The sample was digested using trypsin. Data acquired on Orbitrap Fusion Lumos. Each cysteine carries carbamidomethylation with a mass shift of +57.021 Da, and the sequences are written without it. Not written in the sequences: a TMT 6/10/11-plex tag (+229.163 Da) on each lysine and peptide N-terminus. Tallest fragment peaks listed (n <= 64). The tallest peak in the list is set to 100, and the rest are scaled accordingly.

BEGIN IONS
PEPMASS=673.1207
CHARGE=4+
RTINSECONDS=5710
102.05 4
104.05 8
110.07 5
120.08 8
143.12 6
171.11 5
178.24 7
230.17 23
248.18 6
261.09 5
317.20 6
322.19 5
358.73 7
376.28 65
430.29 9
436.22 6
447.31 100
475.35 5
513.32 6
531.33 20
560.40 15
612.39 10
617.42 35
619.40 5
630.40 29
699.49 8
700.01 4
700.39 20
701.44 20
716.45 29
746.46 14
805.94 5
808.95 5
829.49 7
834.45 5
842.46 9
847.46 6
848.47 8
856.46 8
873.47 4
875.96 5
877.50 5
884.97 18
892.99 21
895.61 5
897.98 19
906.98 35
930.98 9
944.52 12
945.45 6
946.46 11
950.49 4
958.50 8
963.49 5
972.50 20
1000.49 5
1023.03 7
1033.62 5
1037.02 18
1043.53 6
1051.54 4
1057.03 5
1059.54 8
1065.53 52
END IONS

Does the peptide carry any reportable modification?
No, nothing to report.

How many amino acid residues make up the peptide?
Peptide length = 21 residues.

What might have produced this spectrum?
- SITVAQDEGIRPNTTMEGLAK	0.99

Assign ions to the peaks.
447.31 → y2
376.28 → y1
1065.53 → b18^2
617.42 → y4
906.98 → b15^2
630.40 → b4
230.17 → whole tag
531.33 → b3
972.50 → b16^2
700.39 → b11^2
701.44 → b5
897.98 → b15-H2O^2
1037.02 → b17^2
560.40 → y3
746.46 → y5
944.52 → b7
612.39 → b4-H2O
430.29 → b2
930.98 → y15^2
104.05 → imm M
856.46 → b14^2
829.49 → b6
143.12 → int VA-CO
513.32 → b3-H2O
847.46 → b14-H2O^2
317.20 → b1
808.95 → y13^2
1057.03 → b18-NH3^2
877.50 → y6
805.94 → b13^2
261.09 → int ME
171.11 → int VA
963.49 → b16-H2O^2
102.05 → imm E
873.47 → y14^2